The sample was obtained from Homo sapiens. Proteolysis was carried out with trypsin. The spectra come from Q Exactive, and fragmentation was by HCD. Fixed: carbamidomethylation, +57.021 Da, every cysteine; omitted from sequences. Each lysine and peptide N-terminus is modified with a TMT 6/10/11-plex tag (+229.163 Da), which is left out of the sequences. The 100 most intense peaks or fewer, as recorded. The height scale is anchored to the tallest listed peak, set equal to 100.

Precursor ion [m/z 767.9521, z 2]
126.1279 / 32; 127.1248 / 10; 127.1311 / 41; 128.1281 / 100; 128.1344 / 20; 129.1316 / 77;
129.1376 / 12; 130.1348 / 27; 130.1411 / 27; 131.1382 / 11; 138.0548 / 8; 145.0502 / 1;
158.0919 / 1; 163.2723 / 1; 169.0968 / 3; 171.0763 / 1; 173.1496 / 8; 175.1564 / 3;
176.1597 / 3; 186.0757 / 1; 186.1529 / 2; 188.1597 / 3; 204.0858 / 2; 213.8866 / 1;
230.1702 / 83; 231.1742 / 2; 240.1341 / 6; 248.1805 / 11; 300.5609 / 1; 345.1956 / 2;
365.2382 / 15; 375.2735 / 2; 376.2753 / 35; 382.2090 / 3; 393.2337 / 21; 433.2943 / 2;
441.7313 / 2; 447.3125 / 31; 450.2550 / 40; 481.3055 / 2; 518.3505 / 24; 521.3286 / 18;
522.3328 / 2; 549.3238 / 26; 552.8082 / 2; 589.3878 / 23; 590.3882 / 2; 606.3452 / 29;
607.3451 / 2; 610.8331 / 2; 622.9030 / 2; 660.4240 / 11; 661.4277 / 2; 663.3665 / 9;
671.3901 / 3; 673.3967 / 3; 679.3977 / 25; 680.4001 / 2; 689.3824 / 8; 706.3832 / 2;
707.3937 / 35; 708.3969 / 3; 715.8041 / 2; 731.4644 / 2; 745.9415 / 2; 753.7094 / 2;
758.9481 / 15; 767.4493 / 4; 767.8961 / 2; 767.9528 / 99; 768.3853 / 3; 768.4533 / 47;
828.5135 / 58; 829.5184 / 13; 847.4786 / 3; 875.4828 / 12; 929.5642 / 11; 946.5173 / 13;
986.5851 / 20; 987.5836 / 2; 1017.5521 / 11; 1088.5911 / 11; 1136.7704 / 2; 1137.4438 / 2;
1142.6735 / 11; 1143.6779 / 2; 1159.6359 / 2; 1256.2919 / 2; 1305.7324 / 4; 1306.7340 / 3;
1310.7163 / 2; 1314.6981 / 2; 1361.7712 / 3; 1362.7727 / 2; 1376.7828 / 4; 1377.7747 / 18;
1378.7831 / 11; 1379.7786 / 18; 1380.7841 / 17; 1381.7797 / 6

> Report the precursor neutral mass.
Evaluating 2 × (m/z − 1.00728) gives 1533.890 Da.

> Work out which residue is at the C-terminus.
Lysine [K].

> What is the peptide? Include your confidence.
YGVGTPAAAAAK
Assignment confidence: 99%
Close rivals: -

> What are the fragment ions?
126.1279 reporter ion
127.1248 reporter ion
127.1311 reporter ion
128.1281 reporter ion
128.1344 reporter ion
129.1316 reporter ion
129.1376 reporter ion
130.1348 reporter ion
130.1411 reporter ion
131.1382 reporter ion
169.0968 internal-PA
230.1702 intact tag
231.1742 intact tag iso1
240.1341 internal-PAA
365.2382 a1
376.2753 y1
382.2090 internal-PAAAA
393.2337 b1
447.3125 y2
450.2550 b2
518.3505 y3
521.3286 a3
522.3328 a3 iso1
549.3238 b3
589.3878 y4
590.3882 y4 iso1
606.3452 b4
607.3451 b4 iso1
660.4240 y5
661.4277 y5 iso1
679.3977 a5
680.4001 a5 iso1
689.3824 b5-H2O
707.3937 b5
708.3969 b5 iso1
731.4644 y6
758.9481 prec-H2O^2
767.9528 prec^2
768.4533 prec^2 iso1
828.5135 y7
829.5184 y7 iso1
875.4828 b7
929.5642 y8
946.5173 b8
986.5851 y9
987.5836 y9 iso1
1017.5521 b9
1088.5911 b10
1142.6735 y11
1143.6779 y11 iso1
1159.6359 b11

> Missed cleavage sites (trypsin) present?
Count: 0.

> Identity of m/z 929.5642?
The peak at m/z 929.5642 is the ion y8, which here means the last 8 residues (TPAAAAAK), charge 1+.

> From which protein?
Isoform 1 of Elastin (ELN, P15502-1), residues 452 to 463; number of other genes with the same peptide: 1.